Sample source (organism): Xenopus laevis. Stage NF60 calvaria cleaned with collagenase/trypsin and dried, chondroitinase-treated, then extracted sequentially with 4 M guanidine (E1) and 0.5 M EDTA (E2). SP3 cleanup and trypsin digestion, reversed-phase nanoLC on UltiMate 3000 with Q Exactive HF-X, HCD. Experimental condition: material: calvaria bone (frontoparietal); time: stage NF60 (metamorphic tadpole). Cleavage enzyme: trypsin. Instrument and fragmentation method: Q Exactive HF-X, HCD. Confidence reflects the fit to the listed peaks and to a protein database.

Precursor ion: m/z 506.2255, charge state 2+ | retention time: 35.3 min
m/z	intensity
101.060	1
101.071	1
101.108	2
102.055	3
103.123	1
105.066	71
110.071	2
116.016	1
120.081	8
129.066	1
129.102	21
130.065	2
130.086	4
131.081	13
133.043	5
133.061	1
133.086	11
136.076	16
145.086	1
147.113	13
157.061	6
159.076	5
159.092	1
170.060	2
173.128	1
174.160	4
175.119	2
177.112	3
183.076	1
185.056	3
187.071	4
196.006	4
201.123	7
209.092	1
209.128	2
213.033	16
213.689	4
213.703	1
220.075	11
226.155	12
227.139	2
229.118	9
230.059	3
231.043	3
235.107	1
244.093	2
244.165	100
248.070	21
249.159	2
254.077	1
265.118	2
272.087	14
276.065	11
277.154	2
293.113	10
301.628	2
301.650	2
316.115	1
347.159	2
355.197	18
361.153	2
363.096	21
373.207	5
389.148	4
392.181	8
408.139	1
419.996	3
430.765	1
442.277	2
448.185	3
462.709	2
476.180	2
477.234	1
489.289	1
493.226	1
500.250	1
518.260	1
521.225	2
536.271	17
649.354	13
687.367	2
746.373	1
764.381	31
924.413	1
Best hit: SC[Carbamidomethyl]DIYEPK
Posterior probability: 0.99
Modifications: carbamidomethylation on C2
Theoretical neutral mass: 1010.4379 Da
Precursor mass error: -1.4 ppm
Share of listed intensity explained: 64%
Cleavages seen: 7 of 7
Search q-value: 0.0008
Measured neutral mass: 1010.436 Da
Peptide ends: one end was not made by the enzyme
Residues the ladder does not order: none
Ion assignments: 101.11 = imm(K), 102.06 = imm(E), 129.10 = y(1)-H2O+, 130.09 = y(1)-NH3+, 133.04 = imm(C(cam)), 136.08 = imm(Y), 147.11 = y(1)+, 201.12 = internal-DI-CO, 220.08 = a(2)+, 226.16 = y(2)-H2O+, 227.14 = y(2)-NH3+, 229.12 = internal-DI, 230.06 = b(2)-H2O+, 244.17 = y(2)+, 248.07 = b(2)+, 249.16 = internal-IY-CO, 265.12 = internal-YE-CO, 276.07 = internal-C[Carbamidomethyl]D, 277.15 = internal-IY, 293.11 = internal-YE, 355.20 = y(3)-H2O+, 363.10 = b(3)+, 373.21 = y(3)+, 389.15 = internal-C[Carbamidomethyl]DI, 392.18 = internal-DIY, 448.19 = a(4)+, 462.71 = y(7)++, 476.18 = b(4)+, 518.26 = y(4)-H2O+, 521.23 = internal-DIYE, 536.27 = y(4)+, 649.35 = y(5)+, 746.37 = y(6)-H2O+, 764.38 = y(6)+, 924.41 = y(7)+